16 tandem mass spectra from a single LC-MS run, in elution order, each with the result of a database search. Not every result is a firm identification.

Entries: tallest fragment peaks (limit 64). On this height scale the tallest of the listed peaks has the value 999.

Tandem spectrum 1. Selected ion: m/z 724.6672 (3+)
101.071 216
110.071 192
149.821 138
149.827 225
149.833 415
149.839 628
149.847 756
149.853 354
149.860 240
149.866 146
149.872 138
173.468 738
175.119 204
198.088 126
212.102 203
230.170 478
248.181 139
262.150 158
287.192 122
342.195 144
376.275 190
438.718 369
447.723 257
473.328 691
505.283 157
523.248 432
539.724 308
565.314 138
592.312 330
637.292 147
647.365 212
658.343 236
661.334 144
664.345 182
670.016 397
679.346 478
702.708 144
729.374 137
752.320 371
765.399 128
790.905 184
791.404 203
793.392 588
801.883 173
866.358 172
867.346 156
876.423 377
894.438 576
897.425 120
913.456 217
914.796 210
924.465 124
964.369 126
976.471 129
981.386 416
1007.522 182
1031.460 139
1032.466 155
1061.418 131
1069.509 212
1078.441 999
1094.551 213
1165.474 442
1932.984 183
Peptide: (+229.16)-STSSSNTLSPNDN(+0.98)NSSSSR (prob. 0.80) / (+229.16)-STSSSNTLSPNDNN(+0.98)SSSSR (prob. 0.20)
The doubt is over which residue is modified.
Precursor neutral mass: 2170.980 Da
Assigned peaks, assuming the first:
175.119  y1
262.150  y2
523.248  y5
637.292  y6
752.320  y7
867.346  y8
981.386  y9
1078.441  y10
539.724  y10++
1165.474  y11
505.283  b3
592.312  b4
679.346  b5
793.392  b6
894.438  b7
1007.522  b8
1094.551  b9
964.369  y9-NH3
1061.418  y10-NH3
661.334  b5-H2O
876.423  b7-H2O
765.399  a6
230.170  cleaved tag

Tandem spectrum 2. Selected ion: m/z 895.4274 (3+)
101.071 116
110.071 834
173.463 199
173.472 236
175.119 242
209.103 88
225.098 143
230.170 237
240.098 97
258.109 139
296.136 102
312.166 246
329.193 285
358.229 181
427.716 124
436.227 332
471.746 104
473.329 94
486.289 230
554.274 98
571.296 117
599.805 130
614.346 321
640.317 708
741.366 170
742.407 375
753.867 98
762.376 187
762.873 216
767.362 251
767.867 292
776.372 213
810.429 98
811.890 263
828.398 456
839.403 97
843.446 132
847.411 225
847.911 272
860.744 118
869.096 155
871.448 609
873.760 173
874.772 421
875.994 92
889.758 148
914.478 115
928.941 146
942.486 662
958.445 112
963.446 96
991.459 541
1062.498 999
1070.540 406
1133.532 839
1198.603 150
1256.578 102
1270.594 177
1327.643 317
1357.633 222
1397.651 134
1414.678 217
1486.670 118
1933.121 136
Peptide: (+229.16)-QQQQEAQQESHAAYSTS(-18.01)NQPGR (prob. 0.90)
Formula: C107[13C]4H171N36[15N]O41 | Bond coverage: 19 of 21 | Precursor neutral mass: 2683.260 Da | Order taken from the database: N18-Q19, P20-G21
Assigned peaks:
175.119  y1
329.193  y3
571.296  y5
640.317  y6
741.366  y7
828.398  y8
991.459  y9
1062.498  y10
1133.532  y11
1270.594  y12
1357.633  y13
1486.670  y14
358.229  b1
486.289  b2
614.346  b3
742.407  b4
871.448  b5
942.486  b6
1070.540  b7
1198.603  b8
1327.643  b9
1414.678  b10
776.372  b11++
811.890  b12++
847.411  b13++
928.941  b14++
312.166  y3-NH3
554.274  y5-NH3
1397.651  b10-NH3
767.362  b11-H2O++
963.446  b15-H2O++
889.758  parent-NH3+++
209.103  int. HA
225.098  int. SH
240.098  int. QE-H2O
258.109  int. QE
296.136  int. SHA
101.071  imm Q
110.071  imm H
230.170  cleaved tag
767.867  b11-H2O++ 13C
847.911  b13++ 13C

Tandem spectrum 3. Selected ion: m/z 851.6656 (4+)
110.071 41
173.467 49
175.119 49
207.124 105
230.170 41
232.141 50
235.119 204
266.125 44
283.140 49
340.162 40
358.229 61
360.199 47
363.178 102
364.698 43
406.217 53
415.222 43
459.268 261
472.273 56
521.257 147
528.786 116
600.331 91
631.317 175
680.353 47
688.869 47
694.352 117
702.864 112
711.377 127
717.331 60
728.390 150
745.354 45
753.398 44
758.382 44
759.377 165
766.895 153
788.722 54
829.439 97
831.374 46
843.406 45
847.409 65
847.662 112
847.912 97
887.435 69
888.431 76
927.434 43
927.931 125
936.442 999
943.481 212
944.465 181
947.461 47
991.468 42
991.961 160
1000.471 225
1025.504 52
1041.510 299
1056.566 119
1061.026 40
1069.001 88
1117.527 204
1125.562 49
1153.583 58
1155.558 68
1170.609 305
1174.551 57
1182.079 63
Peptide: unknown
Precursor neutral mass: 3402.633 Da

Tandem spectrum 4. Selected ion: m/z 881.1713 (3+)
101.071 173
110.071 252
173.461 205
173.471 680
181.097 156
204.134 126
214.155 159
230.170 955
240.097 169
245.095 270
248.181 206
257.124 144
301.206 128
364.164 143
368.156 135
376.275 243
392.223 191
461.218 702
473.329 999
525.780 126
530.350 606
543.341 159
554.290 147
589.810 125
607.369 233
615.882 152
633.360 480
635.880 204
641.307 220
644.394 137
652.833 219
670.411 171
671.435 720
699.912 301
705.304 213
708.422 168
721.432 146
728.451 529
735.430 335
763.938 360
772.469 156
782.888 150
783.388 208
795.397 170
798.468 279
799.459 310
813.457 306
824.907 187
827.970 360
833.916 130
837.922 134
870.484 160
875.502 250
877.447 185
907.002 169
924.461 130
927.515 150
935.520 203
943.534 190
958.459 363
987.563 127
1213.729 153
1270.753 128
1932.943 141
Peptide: (+229.16)-K(+229.16)LE(+57.02)QQQQQQTNTPTPK(+229.16) (prob. 0.35)
Precursor neutral mass: 2640.492 Da
Assigned peaks:
376.275  y1
473.329  y2
671.435  y4
772.469  y5
987.563  y7
1270.753  b6
635.880  b6++
699.912  b7++
763.938  b8++
827.970  b9++
935.520  b11++
875.502  parent-NH3+++
101.071  imm Q
230.170  cleaved tag

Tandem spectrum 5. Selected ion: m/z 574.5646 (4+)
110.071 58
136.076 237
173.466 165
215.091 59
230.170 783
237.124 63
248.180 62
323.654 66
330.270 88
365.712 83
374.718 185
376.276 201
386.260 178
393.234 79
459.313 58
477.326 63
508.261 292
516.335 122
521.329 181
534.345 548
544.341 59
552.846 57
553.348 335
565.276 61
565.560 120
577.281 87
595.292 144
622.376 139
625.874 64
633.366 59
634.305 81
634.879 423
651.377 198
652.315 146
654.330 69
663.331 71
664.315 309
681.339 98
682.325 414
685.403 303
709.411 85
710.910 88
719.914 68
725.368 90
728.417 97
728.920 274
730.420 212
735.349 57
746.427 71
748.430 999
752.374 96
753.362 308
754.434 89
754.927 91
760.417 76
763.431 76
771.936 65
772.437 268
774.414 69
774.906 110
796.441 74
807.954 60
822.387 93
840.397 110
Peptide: (+229.16)-YDSSASSTYK(+229.16)PN(+0.98)GTK(+229.16) selected as M+1 (prob. 0.80) / (+229.16)-YDSSASSTYK(+229.16)PNGTK(+229.16) selected as M+2 (prob. 0.10)
A deamidated peptide is hard to tell from a heavier isotope of the unmodified one.
Precursor neutral mass: 2294.229 Da (M+1 peak)
Assigned peaks, assuming the first:
376.276  y1
477.326  y2
534.345  y3
746.427  y5
393.234  b1
508.261  b2
595.292  b3
682.325  b4
753.362  b5
840.397  b6
774.906  b10++
459.313  y2-H2O
516.335  y3-H2O
728.417  y5-H2O
577.281  b3-H2O
664.315  b4-H2O
735.349  b5-H2O
822.387  b6-H2O
654.330  a4
725.368  a5
622.376  int. TYK(+229.16)
709.411  int. STYK(+229.16)
136.076  imm Y
230.170  cleaved tag

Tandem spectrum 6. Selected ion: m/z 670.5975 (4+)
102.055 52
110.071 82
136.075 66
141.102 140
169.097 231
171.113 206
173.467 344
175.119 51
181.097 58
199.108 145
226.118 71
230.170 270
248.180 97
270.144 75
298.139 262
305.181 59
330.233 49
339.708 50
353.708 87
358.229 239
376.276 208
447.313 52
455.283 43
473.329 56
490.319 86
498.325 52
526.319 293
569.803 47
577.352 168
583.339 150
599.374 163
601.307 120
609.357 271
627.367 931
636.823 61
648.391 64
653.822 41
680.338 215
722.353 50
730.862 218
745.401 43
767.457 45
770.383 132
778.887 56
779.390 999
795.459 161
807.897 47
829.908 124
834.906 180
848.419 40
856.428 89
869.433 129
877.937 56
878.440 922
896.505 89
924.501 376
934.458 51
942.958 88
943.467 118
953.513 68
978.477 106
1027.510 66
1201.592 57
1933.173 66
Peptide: unassigned
Precursor neutral mass: 2678.361 Da

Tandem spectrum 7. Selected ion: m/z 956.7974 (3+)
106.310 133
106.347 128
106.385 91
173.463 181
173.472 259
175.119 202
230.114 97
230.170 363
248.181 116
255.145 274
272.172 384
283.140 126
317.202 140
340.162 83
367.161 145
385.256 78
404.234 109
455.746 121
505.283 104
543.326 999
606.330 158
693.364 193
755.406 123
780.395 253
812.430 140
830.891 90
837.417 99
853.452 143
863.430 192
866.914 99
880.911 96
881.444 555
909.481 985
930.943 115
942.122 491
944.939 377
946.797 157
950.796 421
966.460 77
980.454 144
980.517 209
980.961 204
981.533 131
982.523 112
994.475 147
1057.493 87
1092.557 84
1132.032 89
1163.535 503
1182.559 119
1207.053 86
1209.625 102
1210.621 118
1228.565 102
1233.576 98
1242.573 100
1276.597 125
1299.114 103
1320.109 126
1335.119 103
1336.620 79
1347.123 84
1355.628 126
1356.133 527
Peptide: unassigned
Precursor neutral mass: 2867.370 Da

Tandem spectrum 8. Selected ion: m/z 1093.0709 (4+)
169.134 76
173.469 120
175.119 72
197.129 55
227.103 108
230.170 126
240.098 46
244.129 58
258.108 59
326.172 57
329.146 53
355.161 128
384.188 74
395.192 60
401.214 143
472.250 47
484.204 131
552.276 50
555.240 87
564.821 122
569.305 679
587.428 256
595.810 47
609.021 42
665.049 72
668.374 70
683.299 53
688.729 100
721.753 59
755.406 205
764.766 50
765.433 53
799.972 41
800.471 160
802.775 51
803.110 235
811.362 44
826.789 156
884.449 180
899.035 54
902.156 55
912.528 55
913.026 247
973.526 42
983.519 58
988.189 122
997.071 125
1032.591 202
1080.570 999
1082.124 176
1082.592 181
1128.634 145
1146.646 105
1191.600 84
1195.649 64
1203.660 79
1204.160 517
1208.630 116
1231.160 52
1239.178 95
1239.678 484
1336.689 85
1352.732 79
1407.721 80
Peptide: (+229.16)-K(+229.16)PEEAN(+0.98)NK(+229.16)PQPAAVEDAPEQEAQQPVESVPAPER selected as M+1 (prob. 0.85)
Formula: C180[13C]12H306N47[15N]3O65 | Bond coverage: 23 of 33 | Precursor neutral mass: 4368.254 Da (M+1 peak) | Order taken from the database: P2-N6, N7-K8, P9-Q10, P11-A12, P18-E19, Q20-E21, P32-E33
Assigned peaks:
175.119  y1
401.214  y3
472.250  y4
569.305  y5
668.374  y6
755.406  y7
884.449  y8
983.519  y9
1080.570  y10
1208.630  y11
1336.689  y12
1407.721  y13
587.428  b1
1128.634  b6
564.821  b6++
800.471  b8++
913.026  b10++
609.021  b10+++
997.071  b12++
665.049  b12+++
1032.591  b13++
688.729  b13+++
1082.124  b14++
721.753  b14+++
1146.646  b15++
764.766  b15+++
1204.160  b16++
803.110  b16+++
1239.678  b17++
826.789  b17+++
1352.732  b19++
902.156  b19+++
384.188  y3-NH3
552.276  y5-NH3
1191.600  y11-NH3
595.810  y11-H2O++
1195.649  b16-NH3++
1231.160  b17-NH3++
169.134  int. PV-CO
197.129  int. PV
227.103  int. PE
240.098  int. EQ-H2O
258.108  int. EQ
326.172  int. PVE
329.146  int. QEA
355.161  int. PEQ
395.192  int. PAPE
484.204  int. PEQE
555.240  int. PEQEA
683.299  int. PEQEAQ
230.170  cleaved tag

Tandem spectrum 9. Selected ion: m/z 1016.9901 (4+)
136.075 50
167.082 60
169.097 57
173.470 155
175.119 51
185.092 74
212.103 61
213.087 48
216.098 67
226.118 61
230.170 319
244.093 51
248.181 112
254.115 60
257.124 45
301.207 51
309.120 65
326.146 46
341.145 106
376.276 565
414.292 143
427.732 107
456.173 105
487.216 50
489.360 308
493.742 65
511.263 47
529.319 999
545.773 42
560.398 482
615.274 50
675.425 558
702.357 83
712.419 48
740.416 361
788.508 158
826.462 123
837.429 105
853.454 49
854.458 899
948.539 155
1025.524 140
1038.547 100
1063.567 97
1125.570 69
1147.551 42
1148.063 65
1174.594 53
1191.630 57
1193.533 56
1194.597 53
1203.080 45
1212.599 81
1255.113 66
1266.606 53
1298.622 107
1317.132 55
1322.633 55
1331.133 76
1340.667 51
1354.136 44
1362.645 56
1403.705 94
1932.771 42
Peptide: (+229.16)-ALDPNNPSSSQQSSQEDK(+229.16)C(+57.02)EPDQDC(+57.02)IDAIK(+229.16) selected as M+1 (prob. 0.99)
Formula: C158[13C]12H274N43[15N]3O64S2 | Bond coverage: 23 of 29 | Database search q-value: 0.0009 | Precursor neutral mass: 4063.931 Da (M+1 peak) | Order taken from the database: P4-N5, P7-S8, S14-Q15, E16-D17, K18-C19, P21-D22
Assigned peaks:
376.276  y1
489.360  y2
560.398  y3
675.425  y4
788.508  y5
948.539  y6
1063.567  y7
1191.630  y8
1403.705  y10
702.357  y10++
1025.524  y13++
1147.551  y15++
1255.113  y17++
1298.622  y18++
1362.645  y19++
301.207  b1
414.292  b2
529.319  b3
740.416  b5
854.458  b6
1038.547  b8
1125.570  b9
1212.599  b10
1340.667  b11
1266.606  b19++
1331.133  b20++
1174.594  y8-NH3
1203.080  y16-NH3++
1354.136  y19-NH3++
837.429  b6-NH3
1194.597  b10-H2O
712.419  a5
826.462  a6
167.082  int. PS-H2O
185.092  int. PS
212.103  int. PN
213.087  int. DP
216.098  int. SQ
244.093  int. DQ
257.124  int. QQ
326.146  int. PNN
341.145  int. PDQ
456.173  int. PDQD
487.216  int. PSSSQ
615.274  int. PSSSQQ
230.170  cleaved tag
1148.063  y15++ 13C

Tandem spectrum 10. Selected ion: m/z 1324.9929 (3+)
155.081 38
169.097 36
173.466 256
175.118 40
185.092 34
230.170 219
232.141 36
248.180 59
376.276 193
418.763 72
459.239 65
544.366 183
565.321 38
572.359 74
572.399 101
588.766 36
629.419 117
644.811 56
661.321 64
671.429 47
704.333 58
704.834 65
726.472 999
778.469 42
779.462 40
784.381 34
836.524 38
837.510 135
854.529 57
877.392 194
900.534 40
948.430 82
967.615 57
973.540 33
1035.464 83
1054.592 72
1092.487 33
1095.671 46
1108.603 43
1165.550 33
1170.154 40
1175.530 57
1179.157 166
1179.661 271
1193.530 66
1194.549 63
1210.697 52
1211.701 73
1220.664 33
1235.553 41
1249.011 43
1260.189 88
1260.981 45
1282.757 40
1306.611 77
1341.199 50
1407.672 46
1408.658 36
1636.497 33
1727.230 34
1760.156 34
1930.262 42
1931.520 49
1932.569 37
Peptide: (+229.16)-NDAMTDASGTLTSTATTGTSSSASGSTAN(+0.98)GAIQPGPVK(+229.16) selected as M+1 (prob. 0.85)
Formula: C156[13C]8H273N43[15N]2O66S | Bond coverage: 17 of 37 | Precursor neutral mass: 3971.957 Da (M+1 peak) | Order taken from the database: N1-D2, A3-M4, T5-D6, S13-A28, G30-A31, P36-V37
Assigned peaks:
376.276  y1
572.399  y3
629.419  y4
726.472  y5
854.529  y6
967.615  y7
1095.671  y9
1210.697  y10
459.239  b2
661.321  b4
877.392  b6
948.430  b7
1035.464  b8
1092.487  b9
1193.530  b10
1306.611  b11
1407.672  b12
837.510  y6-NH3
1175.530  b10-H2O
155.081  int. PG
230.170  cleaved tag
1211.701  y10 13C

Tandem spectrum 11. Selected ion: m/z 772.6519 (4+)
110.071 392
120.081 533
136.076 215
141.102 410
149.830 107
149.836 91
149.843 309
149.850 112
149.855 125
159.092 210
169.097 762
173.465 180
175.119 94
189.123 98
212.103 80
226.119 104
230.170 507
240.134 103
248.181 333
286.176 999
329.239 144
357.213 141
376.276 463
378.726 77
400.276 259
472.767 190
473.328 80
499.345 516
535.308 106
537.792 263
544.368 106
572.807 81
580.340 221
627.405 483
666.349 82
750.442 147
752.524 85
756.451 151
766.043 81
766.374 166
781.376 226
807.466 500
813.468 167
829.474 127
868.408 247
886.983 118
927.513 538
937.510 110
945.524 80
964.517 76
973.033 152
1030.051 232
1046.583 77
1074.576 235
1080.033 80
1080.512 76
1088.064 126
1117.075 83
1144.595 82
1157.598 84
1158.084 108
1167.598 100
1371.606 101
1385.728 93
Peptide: (+229.16)-VAVQEGNFPEK(+229.16)DTANN(+0.98)GTQQAAAPAV selected as M+1 (prob. 0.80)
Precursor neutral mass: 3086.578 Da (M+1 peak)
Assigned peaks:
189.123  y2
286.176  y3
357.213  y4
329.239  b1
400.276  b2
499.345  b3
627.405  b4
756.451  b5
813.468  b6
927.513  b7
1074.576  b8
829.474  b11++
886.983  b12++
937.510  b13++
973.033  b14++
1030.051  b15++
964.517  b14-NH3++
1157.598  b18-H2O++
1158.084  b18-NH3++
1046.583  a8
240.134  int. AAP
120.081  imm F
230.170  cleaved tag

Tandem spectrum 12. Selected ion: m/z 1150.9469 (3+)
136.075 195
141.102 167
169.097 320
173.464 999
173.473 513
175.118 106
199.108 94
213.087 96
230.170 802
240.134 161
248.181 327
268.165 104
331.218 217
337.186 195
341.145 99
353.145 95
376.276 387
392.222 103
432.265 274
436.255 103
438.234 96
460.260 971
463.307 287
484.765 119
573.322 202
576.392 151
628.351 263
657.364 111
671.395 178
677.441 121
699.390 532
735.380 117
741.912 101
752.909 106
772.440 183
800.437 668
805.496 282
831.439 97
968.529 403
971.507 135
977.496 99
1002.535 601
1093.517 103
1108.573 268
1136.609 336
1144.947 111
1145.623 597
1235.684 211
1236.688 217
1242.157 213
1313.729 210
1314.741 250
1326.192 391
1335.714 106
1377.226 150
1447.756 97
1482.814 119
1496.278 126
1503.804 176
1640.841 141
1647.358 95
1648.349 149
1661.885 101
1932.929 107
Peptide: none found
Precursor neutral mass: 3449.819 Da

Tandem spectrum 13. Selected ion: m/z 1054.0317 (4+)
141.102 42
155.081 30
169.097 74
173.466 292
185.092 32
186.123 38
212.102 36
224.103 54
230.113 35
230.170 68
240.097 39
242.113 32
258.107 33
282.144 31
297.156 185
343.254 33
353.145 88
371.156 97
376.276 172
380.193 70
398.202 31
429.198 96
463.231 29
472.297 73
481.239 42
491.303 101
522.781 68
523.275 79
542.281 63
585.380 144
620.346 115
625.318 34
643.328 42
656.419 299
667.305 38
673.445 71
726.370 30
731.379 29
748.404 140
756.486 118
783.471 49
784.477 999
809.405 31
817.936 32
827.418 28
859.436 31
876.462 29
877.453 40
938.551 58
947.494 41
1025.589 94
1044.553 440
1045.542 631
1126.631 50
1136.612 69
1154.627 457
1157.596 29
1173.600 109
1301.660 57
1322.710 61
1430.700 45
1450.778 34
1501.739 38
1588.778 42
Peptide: (+229.16)-LELAQPGSEPAQTTPTTEITTTQSAEQQ(+0.98)PAQQEDK(+229.16) (prob. 0.90) / (+229.16)-LELAQPGSEPAQTTPTTEITTTQSAEQ(+0.98)QPAQQEDK(+229.16) (prob. 0.05)
The doubt is over which residue is modified.
Formula: C172[13C]8H292N44[15N]2O69 | Bond coverage: 22 of 34 | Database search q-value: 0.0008 | Precursor neutral mass: 4212.098 Da | Order taken from the database: P6-G7, P10-A11, T13-Q23
Assigned peaks, assuming the first:
376.276  y1
491.303  y2
620.346  y3
748.404  y4
876.462  y5
947.494  y6
1044.553  y7
522.781  y7++
1173.600  y8
1301.660  y9
1430.700  y10
1501.739  y11
1588.778  y12
343.254  b1
472.297  b2
585.380  b3
656.419  b4
784.477  b5
938.551  b7
1025.589  b8
1154.627  b9
1322.710  b11
1450.778  b12
731.379  y4-NH3
859.436  y5-NH3
1136.612  b9-H2O
756.486  a5
1126.631  a9
141.102  int. PA-CO
155.081  int. PG
169.097  int. PA
212.102  int. QT-H2O
224.103  int. PGS-H2O
230.113  int. QT
240.097  int. EQ-H2O
242.113  int. PGS
258.107  int. EQ
297.156  int. AQP
371.156  int. PGSE
398.202  int. PAQT
429.198  int. PTTE
542.281  int. PTTEI
643.328  int. PTTEIT
230.170  cleaved tag

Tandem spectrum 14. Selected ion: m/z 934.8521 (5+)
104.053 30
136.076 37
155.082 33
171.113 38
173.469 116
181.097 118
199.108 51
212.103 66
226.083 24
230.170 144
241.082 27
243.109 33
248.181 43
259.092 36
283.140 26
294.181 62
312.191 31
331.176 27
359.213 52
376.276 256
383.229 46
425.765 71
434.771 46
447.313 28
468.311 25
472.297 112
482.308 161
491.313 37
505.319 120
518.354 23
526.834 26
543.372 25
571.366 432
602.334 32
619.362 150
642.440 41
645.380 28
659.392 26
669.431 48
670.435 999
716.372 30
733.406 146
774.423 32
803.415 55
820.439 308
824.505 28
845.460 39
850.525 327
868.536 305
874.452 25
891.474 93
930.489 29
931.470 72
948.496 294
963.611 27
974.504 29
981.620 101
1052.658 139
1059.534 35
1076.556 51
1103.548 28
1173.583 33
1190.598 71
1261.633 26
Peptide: (+229.16)-EIVVPTLAMGDDN(+0.98)EEEEADTK(+229.16)AESSTSTANQGASNNEK(+229.16) (prob. 0.50) / (+229.16)-EIVVPTLAMGDDNEEEEADTK(+229.16)AESSTSTANQGASNNEK(+229.16) selected as M+1 (prob. 0.35)
A deamidated peptide is hard to tell from a heavier isotope of the unmodified one.
Precursor neutral mass: 4669.224 Da
Assigned peaks, assuming the first:
376.276  y1
505.319  y2
619.362  y3
733.406  y4
820.439  y5
891.474  y6
948.496  y7
1076.556  y8
1190.598  y9
1261.633  y10
359.213  b1
472.297  b2
571.366  b3
670.435  b4
868.536  b6
981.620  b7
1052.658  b8
602.334  y3-NH3
716.372  y4-NH3
803.415  y5-NH3
874.452  y6-NH3
930.489  y7-H2O
931.470  y7-NH3
1059.534  y8-NH3
850.525  b6-H2O
963.611  b7-H2O
543.372  a3
642.440  a4
171.113  int. PT-CO
181.097  int. PT-H2O
199.108  int. PT
241.082  int. EE-H2O
243.109  int. NQ
259.092  int. EE
294.181  int. PTL-H2O
312.191  int. PTL
383.229  int. PTLA
645.380  int. ADTK(+229.16)
659.392  int. TK(+229.16)AE
104.053  imm M
230.170  cleaved tag

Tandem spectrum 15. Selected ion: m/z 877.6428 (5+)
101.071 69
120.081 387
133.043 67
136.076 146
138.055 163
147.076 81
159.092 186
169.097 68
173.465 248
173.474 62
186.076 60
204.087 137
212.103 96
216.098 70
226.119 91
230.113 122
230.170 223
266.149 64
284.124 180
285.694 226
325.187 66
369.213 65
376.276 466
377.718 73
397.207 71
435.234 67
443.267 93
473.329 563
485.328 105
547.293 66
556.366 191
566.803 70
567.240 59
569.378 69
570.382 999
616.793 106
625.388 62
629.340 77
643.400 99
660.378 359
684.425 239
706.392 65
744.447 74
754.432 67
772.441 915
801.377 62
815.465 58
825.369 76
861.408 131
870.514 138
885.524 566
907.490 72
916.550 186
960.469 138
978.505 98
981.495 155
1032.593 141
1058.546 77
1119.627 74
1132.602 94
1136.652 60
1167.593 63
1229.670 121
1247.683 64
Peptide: (+229.16)-AALASELFSQPSASTQTQSSSNPADILTQ(+0.98)YDQMNPPK(+229.16) selected as M+1 (prob. 0.60) / (+229.16)-AALASELFSQPSASTQTQ(+0.98)SSSN(+0.98)PADILTQYDQMNPPK(+229.16) (prob. 0.05) / (+229.16)-AALASELFSQPSASTQ(+0.98)TQSSSN(+0.98)PADILTQYDQMNPPK(+229.16) (prob. 0.05) / (+229.16)-AALASELFSQPSASTQTQSSSN(+0.98)PADILTQ(+0.98)YDQMNPPK(+229.16) (prob. 0.05)
Precursor neutral mass: 4383.178 Da (M+1 peak)
Assigned peaks, assuming the first:
376.276  y1
473.329  y2
570.382  y3
285.694  y3++
684.425  y4
815.465  y5
1058.546  y7
485.328  b3
556.366  b4
643.400  b5
772.441  b6
885.524  b7
1032.593  b8
1119.627  b9
1247.683  b10
625.388  b5-H2O
754.432  b6-H2O
1229.670  b10-H2O
744.447  a6
169.097  int. PA
212.103  int. NP
216.098  int. SQ
226.119  int. QP
230.113  int. TQ
284.124  int. PAD
397.207  int. PADI
101.071  imm Q
120.081  imm F
136.076  imm Y
230.170  cleaved tag

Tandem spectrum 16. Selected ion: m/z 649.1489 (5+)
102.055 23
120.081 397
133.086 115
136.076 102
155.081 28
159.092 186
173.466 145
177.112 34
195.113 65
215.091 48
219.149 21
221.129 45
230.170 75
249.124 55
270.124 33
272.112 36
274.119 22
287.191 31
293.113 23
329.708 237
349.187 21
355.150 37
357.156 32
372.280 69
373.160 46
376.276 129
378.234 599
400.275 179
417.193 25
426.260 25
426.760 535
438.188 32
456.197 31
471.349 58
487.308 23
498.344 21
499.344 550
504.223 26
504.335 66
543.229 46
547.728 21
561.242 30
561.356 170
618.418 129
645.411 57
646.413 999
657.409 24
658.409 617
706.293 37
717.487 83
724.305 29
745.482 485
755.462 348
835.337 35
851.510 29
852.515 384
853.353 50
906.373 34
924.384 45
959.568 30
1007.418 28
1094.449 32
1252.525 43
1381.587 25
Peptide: (+229.16)-GIVFVPN(+0.98)GTTSYEATSWTFVPPPGQK(+229.16) selected as M+2 (prob. 0.70) / (+229.16)-GIVFVPNGTTSYEATSWTFVPPPGQK(+229.16) selected as M+3 (prob. 0.20)
A deamidated peptide is hard to tell from a heavier isotope of the unmodified one.
Precursor neutral mass: 3240.708 Da (M+2 peak)
Assigned peaks, assuming the first:
376.276  y1
504.335  y2
561.356  y3
658.409  y4
329.708  y4++
755.462  y5
378.234  y5++
852.515  y6
426.760  y6++
287.191  b1
400.275  b2
499.344  b3
646.413  b4
745.482  b5
487.308  y2-NH3
372.280  a2
471.349  a3
618.418  a4
717.487  a5
155.081  int. PG
195.113  int. PP
221.129  int. TF-CO
249.124  int. TF
274.119  int. SW
293.113  int. YE
349.187  int. PPPG
102.055  imm E
120.081  imm F
136.076  imm Y
159.092  imm W
230.170  cleaved tag

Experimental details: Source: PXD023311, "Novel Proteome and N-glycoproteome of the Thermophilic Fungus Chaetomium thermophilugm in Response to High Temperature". The sample was prepared from Thermochaetoides thermophila. Mycelium ground in liquid nitrogen, phenol extraction, trypsin digestion, TMT-10plex labelling, high-pH reversed-phase fractionation; HILIC glycopeptide enrichment with PNGase F deglycosylation; nanoLC-MS/MS data-dependent acquisition on Orbitrap. The sample: strain: CGMCC 3.17990; material: mycelium; medium: CCM medium; time: 3 days growth; temperature: 30, 50 and 55 °C mixed in one TMT set; fraction: 1. The digest was prepared with trypsin. Setup: Q Exactive Plus, HCD.